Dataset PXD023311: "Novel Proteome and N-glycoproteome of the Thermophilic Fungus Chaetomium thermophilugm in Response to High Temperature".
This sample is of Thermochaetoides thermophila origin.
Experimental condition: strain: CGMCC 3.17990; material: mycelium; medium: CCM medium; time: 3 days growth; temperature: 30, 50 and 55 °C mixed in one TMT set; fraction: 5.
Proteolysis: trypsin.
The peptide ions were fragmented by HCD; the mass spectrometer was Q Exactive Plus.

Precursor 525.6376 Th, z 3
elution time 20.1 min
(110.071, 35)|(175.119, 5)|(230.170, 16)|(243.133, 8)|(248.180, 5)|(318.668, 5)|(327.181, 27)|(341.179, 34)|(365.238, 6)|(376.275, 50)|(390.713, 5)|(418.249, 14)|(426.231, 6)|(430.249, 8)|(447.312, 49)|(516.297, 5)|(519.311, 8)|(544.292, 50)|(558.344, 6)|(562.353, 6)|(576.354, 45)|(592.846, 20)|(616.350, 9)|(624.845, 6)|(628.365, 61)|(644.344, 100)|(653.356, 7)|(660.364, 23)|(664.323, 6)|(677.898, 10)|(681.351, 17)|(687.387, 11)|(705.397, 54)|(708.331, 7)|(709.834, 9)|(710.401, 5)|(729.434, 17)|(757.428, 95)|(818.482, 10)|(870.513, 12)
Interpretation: [TMT6plex]-STPEIIEEAK[TMT6plex]
Confidence: 99%
Calculated monoisotopic mass: 1573.8969 Da; Mass error: -3.7 ppm; Intensity explained: 57%; Cleavages seen: 7 of 9; Source protein: Uncharacterized protein (CTHT_0004720, G0RXY4); Location: 99-108; Species: Chaetomium thermophilum; Order not shown by the fragments: S1-T2, P3-E4
Peaks accounted for:
644.344 b(4)+
757.428 b(5)+
705.397 y(4)+
376.275 y(1)+
447.312 y(2)+
576.354 y(3)+
729.434 a(5)+
230.170 tag ion
418.249 b(2)+
870.513 b(6)+
687.387 y(4)-H2O+
818.482 y(5)+
616.350 a(4)+
243.133 int(EI)
558.344 y(3)-H2O+